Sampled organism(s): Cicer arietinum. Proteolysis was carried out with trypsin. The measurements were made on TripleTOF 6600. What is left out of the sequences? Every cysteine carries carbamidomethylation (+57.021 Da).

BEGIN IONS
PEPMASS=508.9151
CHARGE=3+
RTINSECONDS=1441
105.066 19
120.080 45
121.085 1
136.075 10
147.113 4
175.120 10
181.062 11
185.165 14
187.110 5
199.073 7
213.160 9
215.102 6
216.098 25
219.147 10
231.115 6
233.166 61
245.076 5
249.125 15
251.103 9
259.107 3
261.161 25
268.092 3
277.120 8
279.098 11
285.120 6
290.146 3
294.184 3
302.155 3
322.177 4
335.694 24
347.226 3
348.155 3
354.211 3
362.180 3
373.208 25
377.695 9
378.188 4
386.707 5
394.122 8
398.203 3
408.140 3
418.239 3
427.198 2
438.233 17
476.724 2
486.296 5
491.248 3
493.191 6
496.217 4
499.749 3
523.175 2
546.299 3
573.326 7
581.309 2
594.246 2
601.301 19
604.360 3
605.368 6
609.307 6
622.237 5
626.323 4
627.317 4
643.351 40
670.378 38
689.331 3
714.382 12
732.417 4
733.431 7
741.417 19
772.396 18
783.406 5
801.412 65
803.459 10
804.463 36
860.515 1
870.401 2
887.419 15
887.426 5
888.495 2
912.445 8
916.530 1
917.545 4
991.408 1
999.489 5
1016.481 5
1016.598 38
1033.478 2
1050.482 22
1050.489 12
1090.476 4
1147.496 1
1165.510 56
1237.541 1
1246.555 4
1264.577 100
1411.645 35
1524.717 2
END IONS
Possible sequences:
#1 LFVDYDEPQKDR [99%]
Molecular formula: C68H101N17O23; Monoisotopic mass: 1523.7256 Da; Mass error: -1.4 ppm; Share of listed intensity explained: 47%; Bond coverage: 11 of 11; Protein match: Aconitate hydratase (LOC101507957, A0A1S2XFZ1); Position in protein: 433-444; Species: Cicer arietinum
Fragment matches:
120.080,imm F
121.085,imm F 13C
136.075,imm Y
175.120,y1
215.102,int VD
233.166,a2
245.076,int DE
251.103,int DY-CO
261.161,b2
279.098,int DY
290.146,y2
322.177,y5²⁺
354.211,int PQK
377.695,y6-H2O²⁺
378.188,y6-NH3²⁺
394.122,int DYD
408.140,int YDE
418.239,y3
493.191,int VDYD
546.299,y4
626.323,y5-NH3
643.351,y5
772.396,y6
870.401,y7-NH3
887.419,y7
1050.482,y8
1090.476,b9-NH3
1147.496,y9-H2O
1165.510,y9
1264.577,y10
1411.645,y11